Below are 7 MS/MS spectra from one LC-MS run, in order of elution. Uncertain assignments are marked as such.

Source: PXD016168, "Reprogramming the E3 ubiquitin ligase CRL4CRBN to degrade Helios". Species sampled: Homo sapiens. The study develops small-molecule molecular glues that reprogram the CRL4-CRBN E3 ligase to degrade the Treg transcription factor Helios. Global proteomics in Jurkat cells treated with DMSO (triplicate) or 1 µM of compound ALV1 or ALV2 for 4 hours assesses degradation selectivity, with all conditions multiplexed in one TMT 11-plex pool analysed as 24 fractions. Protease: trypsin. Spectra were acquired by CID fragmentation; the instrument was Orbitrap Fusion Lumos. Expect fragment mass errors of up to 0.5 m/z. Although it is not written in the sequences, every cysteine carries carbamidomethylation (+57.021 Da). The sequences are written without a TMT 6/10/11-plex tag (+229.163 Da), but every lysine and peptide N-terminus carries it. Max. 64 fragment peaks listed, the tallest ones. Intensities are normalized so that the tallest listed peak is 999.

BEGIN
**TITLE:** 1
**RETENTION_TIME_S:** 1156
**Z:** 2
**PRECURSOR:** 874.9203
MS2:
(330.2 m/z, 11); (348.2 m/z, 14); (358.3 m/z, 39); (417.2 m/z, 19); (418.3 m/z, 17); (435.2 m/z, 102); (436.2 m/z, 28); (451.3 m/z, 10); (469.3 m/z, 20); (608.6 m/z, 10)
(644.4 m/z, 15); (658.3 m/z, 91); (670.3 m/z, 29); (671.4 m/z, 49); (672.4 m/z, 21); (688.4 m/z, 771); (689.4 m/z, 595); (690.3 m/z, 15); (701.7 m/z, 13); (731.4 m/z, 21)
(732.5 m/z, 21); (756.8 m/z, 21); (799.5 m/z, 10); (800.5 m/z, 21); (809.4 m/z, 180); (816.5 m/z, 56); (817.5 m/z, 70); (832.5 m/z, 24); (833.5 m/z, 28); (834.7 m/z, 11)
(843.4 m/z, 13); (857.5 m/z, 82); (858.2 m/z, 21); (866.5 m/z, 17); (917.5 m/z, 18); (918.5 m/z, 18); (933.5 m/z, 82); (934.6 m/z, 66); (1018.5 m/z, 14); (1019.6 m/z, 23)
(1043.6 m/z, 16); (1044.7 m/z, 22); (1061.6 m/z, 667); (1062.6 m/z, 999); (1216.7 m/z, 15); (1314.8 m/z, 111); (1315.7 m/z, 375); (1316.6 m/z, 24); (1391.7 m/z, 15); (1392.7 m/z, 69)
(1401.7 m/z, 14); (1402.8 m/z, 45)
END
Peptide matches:
- QPM[+15.9949]ETTQPGVSQSN 99%
Monoisotopic mass: 1747.8250 Da
Intensity explained: 41%
Backbone bonds with an ion: 7 of 13
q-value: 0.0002
Taxon: Homo sapiens
Marked peaks: 348.2 (y3); 358.3 (b1); 435.2 (y4); 436.2 (y4 M+1); 670.3 (y7-H2O); 671.4 (y7-NH3); 672.4 (y7-NH3 M+1); 688.4 (y7); 731.4 (b4); 816.5 (y8); 832.5 (b5); 933.5 (b6); 1043.6 (b7-H2O); 1044.7 (b7-NH3); 1061.6 (b7); 1314.8 (b10); 1401.7 (b11)

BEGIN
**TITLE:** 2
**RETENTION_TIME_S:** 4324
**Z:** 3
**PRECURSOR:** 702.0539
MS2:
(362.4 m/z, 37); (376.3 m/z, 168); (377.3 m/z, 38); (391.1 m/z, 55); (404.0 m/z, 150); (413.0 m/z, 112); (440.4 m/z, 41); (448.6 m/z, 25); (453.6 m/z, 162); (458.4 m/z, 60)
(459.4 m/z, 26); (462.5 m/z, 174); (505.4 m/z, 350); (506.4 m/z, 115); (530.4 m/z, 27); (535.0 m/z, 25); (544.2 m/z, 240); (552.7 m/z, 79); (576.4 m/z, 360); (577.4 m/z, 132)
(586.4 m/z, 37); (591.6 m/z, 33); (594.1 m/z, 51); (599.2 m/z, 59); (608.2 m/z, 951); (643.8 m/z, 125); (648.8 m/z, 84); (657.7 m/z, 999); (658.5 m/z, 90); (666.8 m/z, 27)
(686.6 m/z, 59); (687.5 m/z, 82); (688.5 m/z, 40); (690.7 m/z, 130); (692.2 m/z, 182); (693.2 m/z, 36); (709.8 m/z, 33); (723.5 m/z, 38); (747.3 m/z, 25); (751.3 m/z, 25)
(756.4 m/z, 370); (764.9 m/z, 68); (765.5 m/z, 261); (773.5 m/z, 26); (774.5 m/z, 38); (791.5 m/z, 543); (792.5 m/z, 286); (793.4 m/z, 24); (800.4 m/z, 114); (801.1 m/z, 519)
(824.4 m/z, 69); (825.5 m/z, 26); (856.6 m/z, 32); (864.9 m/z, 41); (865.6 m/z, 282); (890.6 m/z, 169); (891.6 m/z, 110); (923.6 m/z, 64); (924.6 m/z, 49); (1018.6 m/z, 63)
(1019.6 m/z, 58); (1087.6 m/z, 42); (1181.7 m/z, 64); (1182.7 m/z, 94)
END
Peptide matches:
- LDAGHTVYQVSQAEK 99%
Monoisotopic mass: 2103.1366 Da
Intensity explained: 63%
Backbone bonds with an ion: 11 of 14
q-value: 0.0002
Taxon: Homo sapiens
Marked peaks: 362.4 (b5++); 376.3 (y1); 377.3 (y1 M+1); 413.0 (b6++); 453.6 (b7-H2O++); 458.4 (b2); 462.5 (b7++); 505.4 (y2); 506.4 (y2 M+1); 576.4 (y3); 577.4 (y3 M+1); 586.4 (b4); 591.6 (y8++); 608.2 (b9++); 657.7 (b10++); 687.5 (y4-NH3); 688.5 (y4-NH3 M+1); 723.5 (b5); 764.9 (b12++); 773.5 (y5-H2O); 774.5 (y5-NH3); 791.5 (y5); 792.5 (y5 M+1); 800.4 (b13++); 824.4 (b6); 825.5 (b6 M+1); 864.9 (b14++); 890.6 (y6); 891.6 (y6 M+1); 923.6 (b7); 1018.6 (y7); 1181.7 (y8)

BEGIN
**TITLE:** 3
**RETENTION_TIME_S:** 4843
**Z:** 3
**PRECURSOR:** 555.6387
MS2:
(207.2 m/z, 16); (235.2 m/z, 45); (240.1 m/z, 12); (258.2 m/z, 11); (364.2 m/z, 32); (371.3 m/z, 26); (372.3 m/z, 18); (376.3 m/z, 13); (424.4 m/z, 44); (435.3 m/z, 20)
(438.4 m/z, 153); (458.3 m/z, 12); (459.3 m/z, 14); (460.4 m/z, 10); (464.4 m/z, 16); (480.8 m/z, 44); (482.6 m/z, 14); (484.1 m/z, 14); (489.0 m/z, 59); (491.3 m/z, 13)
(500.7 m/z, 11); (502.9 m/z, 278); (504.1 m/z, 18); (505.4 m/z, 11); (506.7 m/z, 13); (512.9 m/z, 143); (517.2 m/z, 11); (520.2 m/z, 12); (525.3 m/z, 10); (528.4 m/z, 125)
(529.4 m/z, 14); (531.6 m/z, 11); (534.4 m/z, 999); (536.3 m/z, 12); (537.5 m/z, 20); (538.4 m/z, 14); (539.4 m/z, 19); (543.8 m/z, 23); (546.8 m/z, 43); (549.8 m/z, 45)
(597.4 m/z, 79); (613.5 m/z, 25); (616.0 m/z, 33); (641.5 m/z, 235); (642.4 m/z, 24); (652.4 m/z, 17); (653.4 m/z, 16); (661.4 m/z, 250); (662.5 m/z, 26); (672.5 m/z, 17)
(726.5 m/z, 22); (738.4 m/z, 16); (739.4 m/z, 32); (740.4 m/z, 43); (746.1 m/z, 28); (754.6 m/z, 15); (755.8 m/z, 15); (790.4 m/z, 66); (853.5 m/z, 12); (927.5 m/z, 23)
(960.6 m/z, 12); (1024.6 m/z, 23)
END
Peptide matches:
- GLQIPHEPELM[+15.9949]R 99%
Monoisotopic mass: 1663.8919 Da
Intensity explained: 43%
Backbone bonds with an ion: 7 of 11
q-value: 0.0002
Taxon: Homo sapiens
Marked peaks: 438.4 (b6++); 502.9 (b7++); 512.9 (y8++); 528.4 (b3); 529.4 (b3 M+1); 549.8 (prec-H2O+++); 613.5 (a4); 616.0 (b9++); 641.5 (b4); 642.4 (b4 M+1); 661.4 (y5); 662.5 (y5 M+1); 746.1 (b11++); 790.4 (y6); 927.5 (y7); 1024.6 (y8)

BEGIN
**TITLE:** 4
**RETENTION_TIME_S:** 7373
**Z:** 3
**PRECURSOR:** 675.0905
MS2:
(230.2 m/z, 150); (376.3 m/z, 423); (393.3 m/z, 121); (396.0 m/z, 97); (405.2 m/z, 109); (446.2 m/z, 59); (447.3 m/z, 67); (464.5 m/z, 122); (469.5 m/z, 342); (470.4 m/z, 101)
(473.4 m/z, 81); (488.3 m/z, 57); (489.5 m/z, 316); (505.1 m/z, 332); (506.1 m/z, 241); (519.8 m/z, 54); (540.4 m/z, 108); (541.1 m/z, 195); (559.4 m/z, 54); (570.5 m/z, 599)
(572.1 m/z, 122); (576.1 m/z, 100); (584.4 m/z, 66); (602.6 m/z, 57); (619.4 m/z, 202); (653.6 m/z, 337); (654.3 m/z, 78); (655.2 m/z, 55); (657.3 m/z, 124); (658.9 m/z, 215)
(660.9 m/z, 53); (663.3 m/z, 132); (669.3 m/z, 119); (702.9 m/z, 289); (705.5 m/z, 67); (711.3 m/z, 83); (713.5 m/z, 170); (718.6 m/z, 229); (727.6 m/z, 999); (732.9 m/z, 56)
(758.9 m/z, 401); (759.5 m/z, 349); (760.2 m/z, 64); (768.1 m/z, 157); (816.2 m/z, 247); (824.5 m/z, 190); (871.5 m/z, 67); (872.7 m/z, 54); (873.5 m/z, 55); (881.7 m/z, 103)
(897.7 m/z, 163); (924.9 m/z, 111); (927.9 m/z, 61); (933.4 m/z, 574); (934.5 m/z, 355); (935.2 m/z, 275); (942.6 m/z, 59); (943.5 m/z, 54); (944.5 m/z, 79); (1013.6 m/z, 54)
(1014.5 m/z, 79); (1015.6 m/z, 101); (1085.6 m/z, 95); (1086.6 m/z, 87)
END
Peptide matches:
- YLLVYSQKPPK 99%
Monoisotopic mass: 2022.2486 Da
Intensity explained: 40%
Backbone bonds with an ion: 9 of 10
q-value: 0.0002
Taxon: Homo sapiens
Marked peaks: 376.3 (y1); 393.3 (b1); 464.5 (y4++); 473.4 (y2); 488.3 (b2-H2O); 570.5 (y3); 572.1 (y6++); 619.4 (b3); 653.6 (y7++); 669.3 (prec-H2O+++); 702.9 (y8++); 718.6 (b4); 727.6 (b8++); 759.5 (y9++); 824.5 (b10++); 881.7 (b5); 927.9 (y4)

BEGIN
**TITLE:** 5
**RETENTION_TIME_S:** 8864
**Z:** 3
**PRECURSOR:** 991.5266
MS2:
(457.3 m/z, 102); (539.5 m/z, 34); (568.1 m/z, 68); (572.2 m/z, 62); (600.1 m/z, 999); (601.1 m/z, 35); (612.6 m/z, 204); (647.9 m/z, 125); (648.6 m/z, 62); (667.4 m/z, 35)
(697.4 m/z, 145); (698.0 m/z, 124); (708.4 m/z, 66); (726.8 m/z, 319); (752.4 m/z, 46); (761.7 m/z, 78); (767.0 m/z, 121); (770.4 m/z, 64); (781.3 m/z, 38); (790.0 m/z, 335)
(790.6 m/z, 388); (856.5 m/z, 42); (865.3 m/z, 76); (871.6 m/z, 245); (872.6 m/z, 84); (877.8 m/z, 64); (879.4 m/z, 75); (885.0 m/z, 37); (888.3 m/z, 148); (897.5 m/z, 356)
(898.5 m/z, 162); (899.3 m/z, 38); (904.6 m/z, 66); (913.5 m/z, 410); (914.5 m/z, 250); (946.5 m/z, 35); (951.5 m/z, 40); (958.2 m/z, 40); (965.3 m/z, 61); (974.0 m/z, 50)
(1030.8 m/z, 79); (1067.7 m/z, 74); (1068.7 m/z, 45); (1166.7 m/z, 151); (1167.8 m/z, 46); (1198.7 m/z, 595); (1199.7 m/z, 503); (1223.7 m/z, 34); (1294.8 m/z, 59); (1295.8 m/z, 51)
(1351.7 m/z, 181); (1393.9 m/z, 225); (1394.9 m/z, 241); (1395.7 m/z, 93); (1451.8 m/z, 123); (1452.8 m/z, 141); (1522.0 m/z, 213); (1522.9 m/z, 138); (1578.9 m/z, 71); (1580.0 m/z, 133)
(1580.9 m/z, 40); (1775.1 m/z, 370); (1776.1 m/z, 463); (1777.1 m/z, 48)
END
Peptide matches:
- AVQGGGATPVVGAVQGPVPGMPPM[+15.9949]TQAPR 50%
- AVQGGGATPVVGAVQGPVPGM[+15.9949]PPMTQAPR 40%
Localization is not certain.
Taxon: Homo sapiens
Marked peaks for the leading candidate: 457.3 (y8++); 600.1 (y11++); 612.6 (b12++); 647.9 (b13++); 697.4 (b14++); 726.8 (y14++); 761.7 (b15++); 770.4 (b7); 790.0 (b16++); 790.6 (y15++); 871.6 (b8); 872.6 (b8 M+1); 888.3 (b18++); 913.5 (y8); 914.5 (y8 M+1); 951.5 (b9-NH3); 965.3 (b20++); 1030.8 (b21++); 1067.7 (b10); 1068.7 (b10 M+1); 1198.7 (y11); 1199.7 (y11 M+1); 1223.7 (b12); 1294.8 (b13); 1295.8 (b13 M+1); 1393.9 (b14); 1394.9 (y13); 1395.7 (y13 M+1); 1451.8 (y14); 1522.0 (b15); 1522.9 (b15 M+1); 1578.9 (b16); 1580.0 (y15); 1580.9 (y15 M+1); 1775.1 (b18); 1776.1 (b18 M+1)

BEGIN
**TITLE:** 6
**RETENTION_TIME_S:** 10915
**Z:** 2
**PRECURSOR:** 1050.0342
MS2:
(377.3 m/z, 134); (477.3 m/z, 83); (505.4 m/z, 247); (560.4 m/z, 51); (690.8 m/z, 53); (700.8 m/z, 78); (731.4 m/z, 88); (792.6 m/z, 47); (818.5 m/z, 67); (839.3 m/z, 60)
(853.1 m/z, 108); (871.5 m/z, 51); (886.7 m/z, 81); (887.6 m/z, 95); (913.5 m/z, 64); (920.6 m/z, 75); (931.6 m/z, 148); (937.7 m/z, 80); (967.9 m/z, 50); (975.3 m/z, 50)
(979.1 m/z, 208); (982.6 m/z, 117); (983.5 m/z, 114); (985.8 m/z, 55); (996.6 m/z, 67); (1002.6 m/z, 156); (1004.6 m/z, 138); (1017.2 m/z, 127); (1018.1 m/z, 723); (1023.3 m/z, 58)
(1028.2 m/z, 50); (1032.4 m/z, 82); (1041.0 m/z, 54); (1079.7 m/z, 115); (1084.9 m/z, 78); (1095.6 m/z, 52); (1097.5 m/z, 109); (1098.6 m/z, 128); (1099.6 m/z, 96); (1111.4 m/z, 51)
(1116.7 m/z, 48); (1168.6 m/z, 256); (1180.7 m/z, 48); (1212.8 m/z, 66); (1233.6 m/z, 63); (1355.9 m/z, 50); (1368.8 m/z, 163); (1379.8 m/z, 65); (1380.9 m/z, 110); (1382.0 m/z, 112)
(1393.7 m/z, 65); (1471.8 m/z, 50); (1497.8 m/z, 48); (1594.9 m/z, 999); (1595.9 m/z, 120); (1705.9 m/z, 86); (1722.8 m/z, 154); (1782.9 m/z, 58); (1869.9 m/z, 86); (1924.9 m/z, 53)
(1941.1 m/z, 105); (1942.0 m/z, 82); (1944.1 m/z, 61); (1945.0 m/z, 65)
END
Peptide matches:
- FQPESIACACIYLAAR 99%
Monoisotopic mass: 2098.0543 Da
Intensity explained: 48%
Backbone bonds with an ion: 12 of 15
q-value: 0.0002
Taxon: Homo sapiens
Marked peaks: 377.3 (b1); 477.3 (a2); 505.4 (b2); 731.4 (b4); 818.5 (b5); 853.1 (y15-H2O++); 913.5 (b6-H2O); 920.6 (y8-NH3); 931.6 (b6); 937.7 (y8); 1002.6 (b7); 1041.0 (prec-H2O++); 1097.5 (y9); 1168.6 (y10); 1233.6 (b9); 1368.8 (y12); 1393.7 (b10); 1497.8 (y13); 1594.9 (y14); 1595.9 (y14 M+1); 1705.9 (y15-NH3); 1722.8 (y15); 1782.9 (b13); 1924.9 (b15)

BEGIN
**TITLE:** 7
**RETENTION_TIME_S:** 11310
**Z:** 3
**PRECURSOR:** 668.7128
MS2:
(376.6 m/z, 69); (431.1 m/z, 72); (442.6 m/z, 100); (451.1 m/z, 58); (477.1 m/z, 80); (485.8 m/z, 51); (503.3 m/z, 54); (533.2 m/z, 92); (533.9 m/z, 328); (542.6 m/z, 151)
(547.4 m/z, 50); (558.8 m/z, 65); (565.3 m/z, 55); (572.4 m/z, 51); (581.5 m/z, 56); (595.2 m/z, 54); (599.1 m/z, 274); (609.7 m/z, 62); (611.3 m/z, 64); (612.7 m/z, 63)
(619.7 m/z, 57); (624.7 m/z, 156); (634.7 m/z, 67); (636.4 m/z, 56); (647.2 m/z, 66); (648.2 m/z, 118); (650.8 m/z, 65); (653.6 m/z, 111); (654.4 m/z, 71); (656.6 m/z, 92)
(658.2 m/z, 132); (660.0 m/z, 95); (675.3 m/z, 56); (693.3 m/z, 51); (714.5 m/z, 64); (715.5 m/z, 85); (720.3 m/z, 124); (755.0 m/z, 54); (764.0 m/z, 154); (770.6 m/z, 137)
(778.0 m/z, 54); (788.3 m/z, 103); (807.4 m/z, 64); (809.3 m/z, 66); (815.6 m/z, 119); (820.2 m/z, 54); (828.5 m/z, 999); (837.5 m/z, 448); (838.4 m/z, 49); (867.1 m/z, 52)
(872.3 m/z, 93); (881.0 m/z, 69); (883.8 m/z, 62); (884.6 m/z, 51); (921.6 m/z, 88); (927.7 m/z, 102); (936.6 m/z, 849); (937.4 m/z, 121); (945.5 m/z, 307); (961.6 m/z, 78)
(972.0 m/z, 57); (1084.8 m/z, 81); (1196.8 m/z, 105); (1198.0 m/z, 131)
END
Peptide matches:
- VLQTVLSLIQNSFSEP 90%
Monoisotopic mass: 2003.1142 Da
Intensity explained: 19%
Backbone bonds with an ion: 6 of 15
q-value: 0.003
Taxon: Homo sapiens
Marked peaks: 442.6 (b2 or b6++); 542.6 (b8++ or a3); 599.1 (b9++); 653.6 (b4-H2O); 720.3 (b11++); 770.6 (b5); 883.8 (b6); 921.6 (y8); 945.5 (b15++); 1196.8 (b9)